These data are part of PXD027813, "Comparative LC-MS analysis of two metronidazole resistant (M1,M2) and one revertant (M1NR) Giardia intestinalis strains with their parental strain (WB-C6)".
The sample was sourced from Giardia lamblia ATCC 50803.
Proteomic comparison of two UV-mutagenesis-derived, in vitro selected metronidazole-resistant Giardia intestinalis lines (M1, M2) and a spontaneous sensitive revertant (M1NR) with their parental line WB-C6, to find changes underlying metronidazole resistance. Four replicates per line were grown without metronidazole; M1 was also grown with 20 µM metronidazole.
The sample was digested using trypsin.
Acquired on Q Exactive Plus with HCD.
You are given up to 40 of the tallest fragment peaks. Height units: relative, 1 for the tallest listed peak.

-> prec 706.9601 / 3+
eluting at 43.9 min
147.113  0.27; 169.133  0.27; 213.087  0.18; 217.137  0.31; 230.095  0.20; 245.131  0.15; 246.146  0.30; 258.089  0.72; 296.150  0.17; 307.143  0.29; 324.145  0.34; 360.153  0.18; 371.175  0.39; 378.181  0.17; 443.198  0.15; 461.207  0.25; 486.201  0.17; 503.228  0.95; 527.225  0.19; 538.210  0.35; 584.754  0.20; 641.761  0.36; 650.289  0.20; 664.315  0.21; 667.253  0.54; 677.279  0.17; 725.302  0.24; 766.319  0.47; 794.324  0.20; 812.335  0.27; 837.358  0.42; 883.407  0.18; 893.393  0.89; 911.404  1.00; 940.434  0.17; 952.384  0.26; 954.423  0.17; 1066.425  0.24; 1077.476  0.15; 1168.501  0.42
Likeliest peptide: HWKPDMEENDAVEC(cam)AC(cam)K
Assignment confidence: 0.99
Modifications: carbamidomethylation on C14 and carbamidomethylation on C16 | Theoretical neutral mass: 2117.8605 Da | Matched intensity: 35% | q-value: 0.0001 | Source protein: Proteasome subunit beta (GL50803_0027059, A0A644F3V4) | Residues: 182-198 | Residues whose order the peaks leave open: H1-W2, K3-D5, M6-E8
Annotation:
667.25	y5
766.32	y6
837.36	y7
641.76	b10²⁺
538.21	y4
324.15	b2
307.14	y2
147.11	y1
952.38	y8
1066.43	y9
664.32	b5
527.23	b8²⁺
296.15	a2
378.18	y3
677.28	b11²⁺